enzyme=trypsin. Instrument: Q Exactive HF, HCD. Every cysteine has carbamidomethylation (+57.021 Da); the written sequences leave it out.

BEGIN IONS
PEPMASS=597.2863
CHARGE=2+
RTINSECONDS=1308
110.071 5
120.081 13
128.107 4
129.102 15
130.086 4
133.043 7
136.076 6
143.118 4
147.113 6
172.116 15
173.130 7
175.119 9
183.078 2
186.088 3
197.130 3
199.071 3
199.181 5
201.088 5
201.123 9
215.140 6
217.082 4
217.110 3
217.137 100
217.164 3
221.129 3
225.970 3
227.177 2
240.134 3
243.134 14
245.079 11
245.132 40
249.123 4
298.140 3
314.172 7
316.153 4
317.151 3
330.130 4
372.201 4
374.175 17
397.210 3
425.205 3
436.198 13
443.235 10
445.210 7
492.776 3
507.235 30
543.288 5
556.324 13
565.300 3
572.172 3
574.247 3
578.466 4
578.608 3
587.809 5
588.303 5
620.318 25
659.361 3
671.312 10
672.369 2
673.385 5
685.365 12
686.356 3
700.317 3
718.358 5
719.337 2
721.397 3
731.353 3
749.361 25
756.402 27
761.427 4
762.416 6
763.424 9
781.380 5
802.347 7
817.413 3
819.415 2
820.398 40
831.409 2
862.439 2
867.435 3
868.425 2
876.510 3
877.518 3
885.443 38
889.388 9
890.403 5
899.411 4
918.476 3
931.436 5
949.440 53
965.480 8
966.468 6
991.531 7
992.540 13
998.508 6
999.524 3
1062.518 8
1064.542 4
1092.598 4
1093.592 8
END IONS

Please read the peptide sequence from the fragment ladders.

Precursor m/z 597.2863 at 2+ works out to 1192.558 Da neutral mass.

Reading the y ions from the C-terminus, with water plus a proton (19.018) as the start:
y1 175.119: +156.101 = R
y3 436.198: +261.079 = a gap, perhaps C(+57.02) + T, or M(+15.99) + N
y4 507.235: +71.037 = A
y5 620.318: +113.083 = L/I
y6 749.361: +129.043 = E
y7 820.398: +71.037 = A
y8 949.440: +129.042 = E
y9 1062.518: +113.078 = L/I
Going from the last y ion to the whole peptide (MH+): 131.05 = M

b series, read from the N-terminus, starting from a proton (1.007):
b2 245.132: +244.125 = a gap, perhaps F + P, or L/I + M
b3 374.175: +129.043 = E
b4 445.210: +71.035 = A

The steps fix MLEAELA<261.079>R, where a mass stands for residues that they leave open. Leu and Ile weigh the same, so both are written L.

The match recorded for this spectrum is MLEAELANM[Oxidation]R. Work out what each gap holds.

261.079 = NM[Oxidation] (calculated 261.078)
Peptide mass: 1192.558 Da (calculated).

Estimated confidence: 0.99
What each peak is: y1 175.119, y3 436.198, y4 507.235, y5 620.318, y6 749.361, y7 820.398, y8 949.440, y9 1062.518, b2 245.132, b3 374.175, b4 445.210, y3-CH4SO 372.201, y4-CH4SO 443.235, y5-CH4SO 556.324, y6-CH4SO 685.365, y6-H2O 731.353, y7-CH4SO 756.402, y8-CH4SO 885.443, y8-H2O 931.436, a2 217.137, internal EA-H2O 183.078, internal AN 186.088, internal EA 201.088, internal LE-CO 215.140, internal LE 243.134, internal LEA 314.172, internal EAE 330.130